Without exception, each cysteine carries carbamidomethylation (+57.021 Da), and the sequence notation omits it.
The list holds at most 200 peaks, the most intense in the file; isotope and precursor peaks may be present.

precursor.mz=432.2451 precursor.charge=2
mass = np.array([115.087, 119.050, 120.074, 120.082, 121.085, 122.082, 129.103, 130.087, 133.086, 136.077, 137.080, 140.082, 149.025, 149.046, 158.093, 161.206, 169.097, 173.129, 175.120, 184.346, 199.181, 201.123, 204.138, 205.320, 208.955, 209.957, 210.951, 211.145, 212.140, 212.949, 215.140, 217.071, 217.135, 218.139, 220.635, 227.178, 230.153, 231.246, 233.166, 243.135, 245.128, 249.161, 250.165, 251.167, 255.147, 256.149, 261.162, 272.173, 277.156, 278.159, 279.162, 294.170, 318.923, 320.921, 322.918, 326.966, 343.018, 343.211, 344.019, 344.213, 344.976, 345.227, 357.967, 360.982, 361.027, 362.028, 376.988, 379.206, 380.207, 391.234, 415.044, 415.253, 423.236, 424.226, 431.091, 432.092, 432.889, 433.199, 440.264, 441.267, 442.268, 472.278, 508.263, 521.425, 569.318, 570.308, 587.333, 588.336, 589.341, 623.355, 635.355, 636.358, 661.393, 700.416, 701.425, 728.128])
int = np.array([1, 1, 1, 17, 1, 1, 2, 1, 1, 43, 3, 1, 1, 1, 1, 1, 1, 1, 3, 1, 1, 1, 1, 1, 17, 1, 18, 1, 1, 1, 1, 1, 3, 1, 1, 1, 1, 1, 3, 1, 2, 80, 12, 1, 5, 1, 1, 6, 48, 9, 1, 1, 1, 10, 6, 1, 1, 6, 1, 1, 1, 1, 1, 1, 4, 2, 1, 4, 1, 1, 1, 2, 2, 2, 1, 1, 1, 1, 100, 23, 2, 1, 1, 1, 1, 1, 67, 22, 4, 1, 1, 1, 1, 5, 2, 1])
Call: YLFPAPR [0.99]
Mods: none
Molecular formula: C43H62N10O9
Theoretical neutral mass: 862.4701 Da
Bonds covered: 6 of 6
Organism: Homo sapiens
Ion assignments: 175.12 (y1 +R) | 272.17 (y2 +P) | 343.21 (y3 +A) | 440.26 (y4 +P) | 220.64 (y4^2) | 587.33 (y5 +F) | 294.17 (y5^2) | 700.42 (y6 +L) | 277.16 (b2 +YL) | 424.23 (b3 +F) | 158.09 (y1-17) | 255.15 (y2-17) | 570.31 (y5-17) | 249.16 (a2) | 423.24 (prec-18^2) | 169.10 (int PA) | 217.14 (int FP-28) | 233.17 (int LF-28) | 245.13 (int FP) | 261.16 (int LF) | 120.08 (F immonium) | 136.08 (Y immonium) | 121.09 (F immonium 13C) | 137.08 (Y immonium 13C) | 218.14 (int FP-28 13C) | 250.17 (a2 13C) | 251.17 (a2 13C2) | 256.15 (y2-17 13C) | 278.16 (b2 13C) | 279.16 (b2 13C2) | 344.21 (y3 13C) | 441.27 (y4 13C) | 442.27 (y4 13C2) | 588.34 (y5 13C) | 589.34 (y5 13C2) | 701.43 (y6 13C)

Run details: The sample is from Homo sapiens. Fragmented by HCD.